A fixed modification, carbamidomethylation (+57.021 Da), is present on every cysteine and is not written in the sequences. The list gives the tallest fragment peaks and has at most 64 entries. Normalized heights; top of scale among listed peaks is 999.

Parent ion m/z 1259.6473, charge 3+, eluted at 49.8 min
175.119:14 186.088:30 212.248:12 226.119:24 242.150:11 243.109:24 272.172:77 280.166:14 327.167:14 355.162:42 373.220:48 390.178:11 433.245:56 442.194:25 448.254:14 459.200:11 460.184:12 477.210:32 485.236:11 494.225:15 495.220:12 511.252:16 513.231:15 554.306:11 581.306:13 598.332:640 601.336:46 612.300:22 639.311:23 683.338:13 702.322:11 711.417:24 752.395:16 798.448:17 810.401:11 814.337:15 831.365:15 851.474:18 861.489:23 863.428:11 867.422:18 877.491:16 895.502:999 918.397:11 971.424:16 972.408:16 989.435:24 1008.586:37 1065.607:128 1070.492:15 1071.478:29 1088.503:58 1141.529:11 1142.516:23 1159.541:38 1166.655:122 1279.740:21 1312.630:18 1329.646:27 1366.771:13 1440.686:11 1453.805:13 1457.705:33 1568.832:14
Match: NAGFSPQESAVAGLQGPDLQQLDSSITGIPSIPGATPR
Estimated probability: 0.99
Elemental formula: C163H262N46O57; Calculated monoisotopic mass: 3775.9017 Da; Precursor error: +4.9 ppm; Cleavages seen: 26 of 37; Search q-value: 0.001; Measured neutral mass: 3775.920 Da; Residues whose order the peaks leave open: N1-A2, P6-Q7, G13-L14, G16-L22, P33-A35
Fragment ions: [(175.119, "y1"), (272.172, "y2"), (373.220, "y3"), (598.332, "y6"), (711.417, "y7"), (798.448, "y8"), (895.502, "y9"), (448.254, "y9^2"), (1008.586, "y10"), (1065.607, "y11"), (1166.655, "y12"), (1279.740, "y13"), (1366.771, "y14"), (1453.805, "y15"), (1568.832, "y16"), (186.088, "b2"), (243.109, "b3"), (390.178, "b4"), (477.210, "b5"), (702.322, "b7"), (831.365, "b8"), (918.397, "b9"), (989.435, "b10"), (1088.503, "b11"), (1159.541, "b12"), (1329.646, "b14"), (1457.705, "b15"), (581.306, "y6-NH3"), (877.491, "y9-H2O"), (459.200, "b5-H2O"), (460.184, "b5-NH3"), (814.337, "b8-NH3"), (971.424, "b10-H2O"), (972.408, "b10-NH3"), (1070.492, "b11-H2O"), (1071.478, "b11-NH3"), (1141.529, "b12-H2O"), (1142.516, "b12-NH3"), (1312.630, "b14-NH3"), (1440.686, "b15-NH3"), (226.119, "internal-PQ"), (242.150, "internal-LQ"), (327.167, "internal-PGAT"), (355.162, "internal-PQE"), (442.194, "internal-SPQE"), (485.236, "internal-DLQQ"), (513.231, "internal-PQESA"), (612.300, "internal-PQESAV")]

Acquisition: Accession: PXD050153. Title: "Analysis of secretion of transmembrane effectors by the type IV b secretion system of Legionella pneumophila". The sample originates from Legionella pneumophila. Protease: trypsin. How were the spectra acquired? On Q Exactive, using HCD.